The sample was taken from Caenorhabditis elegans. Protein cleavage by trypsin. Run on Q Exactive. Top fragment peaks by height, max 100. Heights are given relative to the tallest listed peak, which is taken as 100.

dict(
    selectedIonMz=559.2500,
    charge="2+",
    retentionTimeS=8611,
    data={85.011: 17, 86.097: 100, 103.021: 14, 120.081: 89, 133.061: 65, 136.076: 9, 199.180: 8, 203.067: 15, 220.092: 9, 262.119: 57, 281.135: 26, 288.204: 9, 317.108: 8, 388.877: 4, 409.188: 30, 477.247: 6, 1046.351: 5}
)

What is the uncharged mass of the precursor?
The neutral mass is 1116.485 Da, from (m/z − 1.00728) × 2.

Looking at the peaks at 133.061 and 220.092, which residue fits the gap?
The spacing of 87.031 matches serine (S), whose residue mass is 87.032.

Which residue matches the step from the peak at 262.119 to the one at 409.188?
A gap of 147.069 fits phenylalanine (F), residue mass 147.068.

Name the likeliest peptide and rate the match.
FNFIFNDSN (prob. 99%)

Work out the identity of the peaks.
{"86.097": "L/I immonium", "120.081": "F immonium", "133.061": "y1", "262.119": "b2", "409.188": "b3", "203.067": "y2-NH3", "220.092": "y2", "317.108": "y3-H2O"}

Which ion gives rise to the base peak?
Identity of m/z 86.097: L/I immonium - the immonium ion of leucine or isoleucine.

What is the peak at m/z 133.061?
m/z 133.061 is identified as y1, representing the last residue (N), charge 1+.

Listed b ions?
b2 and b3.